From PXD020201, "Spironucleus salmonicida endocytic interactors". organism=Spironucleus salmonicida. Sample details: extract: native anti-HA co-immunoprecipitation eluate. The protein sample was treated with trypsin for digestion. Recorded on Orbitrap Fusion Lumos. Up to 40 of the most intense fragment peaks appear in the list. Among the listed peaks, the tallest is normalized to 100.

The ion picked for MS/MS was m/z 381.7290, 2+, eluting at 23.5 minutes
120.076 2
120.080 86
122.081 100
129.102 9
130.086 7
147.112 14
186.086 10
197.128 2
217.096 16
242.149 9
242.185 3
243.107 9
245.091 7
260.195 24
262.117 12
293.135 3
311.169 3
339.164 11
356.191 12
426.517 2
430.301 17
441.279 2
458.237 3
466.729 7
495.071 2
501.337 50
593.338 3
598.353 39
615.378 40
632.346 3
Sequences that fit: {"FNAGLLK": "high, 99%"}
Chemical formula: C36H59N9O9
Calculated monoisotopic mass: 761.4436 Da
Explained intensity: 69%
Bond coverage: 5 of 6
Taxon: Spironucleus salmonicida
Observed mass: 761.443 Da
Residues whose order the peaks leave open: G4-L5
Annotated peaks:
imm. F 120.080
y5 501.337
y6 615.378
y6-NH3 598.353
y2 260.195
y4 430.301
y1 147.112
b2 262.117
NAGL internal 356.191
NA internal 186.086
NAG internal 243.107
AGL internal 242.149
y1-H2O 129.102
b2-NH3 245.091
y1-NH3 130.086
y2-H2O 242.185